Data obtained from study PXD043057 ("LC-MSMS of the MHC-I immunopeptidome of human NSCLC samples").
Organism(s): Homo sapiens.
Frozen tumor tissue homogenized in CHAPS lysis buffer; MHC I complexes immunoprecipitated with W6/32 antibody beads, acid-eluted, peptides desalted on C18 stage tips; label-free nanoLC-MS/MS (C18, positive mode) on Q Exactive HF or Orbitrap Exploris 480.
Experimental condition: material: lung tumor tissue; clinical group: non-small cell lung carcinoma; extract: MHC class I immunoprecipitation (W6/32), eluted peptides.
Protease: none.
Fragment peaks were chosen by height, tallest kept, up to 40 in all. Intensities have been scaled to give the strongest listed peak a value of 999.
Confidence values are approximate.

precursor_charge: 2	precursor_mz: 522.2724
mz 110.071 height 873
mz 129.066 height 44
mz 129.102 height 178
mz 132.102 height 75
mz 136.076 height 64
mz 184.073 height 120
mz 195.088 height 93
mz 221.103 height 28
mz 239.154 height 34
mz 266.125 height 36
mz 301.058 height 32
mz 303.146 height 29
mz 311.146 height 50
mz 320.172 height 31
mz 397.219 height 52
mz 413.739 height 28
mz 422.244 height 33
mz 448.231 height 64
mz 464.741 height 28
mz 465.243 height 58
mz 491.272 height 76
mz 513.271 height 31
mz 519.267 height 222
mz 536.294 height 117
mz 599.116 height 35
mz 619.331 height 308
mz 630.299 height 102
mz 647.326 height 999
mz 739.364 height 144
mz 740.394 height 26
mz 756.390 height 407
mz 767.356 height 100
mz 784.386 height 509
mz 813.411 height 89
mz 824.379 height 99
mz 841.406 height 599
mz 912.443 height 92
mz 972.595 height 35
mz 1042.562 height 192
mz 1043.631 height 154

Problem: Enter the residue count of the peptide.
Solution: 9 residues long.

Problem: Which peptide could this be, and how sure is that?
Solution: {"RYQAQHGAL": 0.99}

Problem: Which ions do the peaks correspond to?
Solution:
110.071 Imm-H
129.066 internal GA
132.102 y1
136.076 Imm-Y
195.088 internal HG
266.125 internal QH
303.146 b2-NH3
320.172 b2
397.219 y4
448.231 b3
491.272 a4
513.271 precursor-H2O++
519.267 b4
619.331 a5
630.299 b5-NH3
647.326 b5
756.390 a6
767.356 b6-NH3
784.386 b6
813.411 a7
824.379 b7-NH3
841.406 b7
912.443 b8

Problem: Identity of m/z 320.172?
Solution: The m/z 320.172 peak is b2, meaning the first 2 residues (RY), charge 1+.

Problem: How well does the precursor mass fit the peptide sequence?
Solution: The error is -0.6 ppm relative to the theoretical m/z of 522.2727.

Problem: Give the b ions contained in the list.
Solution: b2, b3, b4, b5, b6, b7 and b8.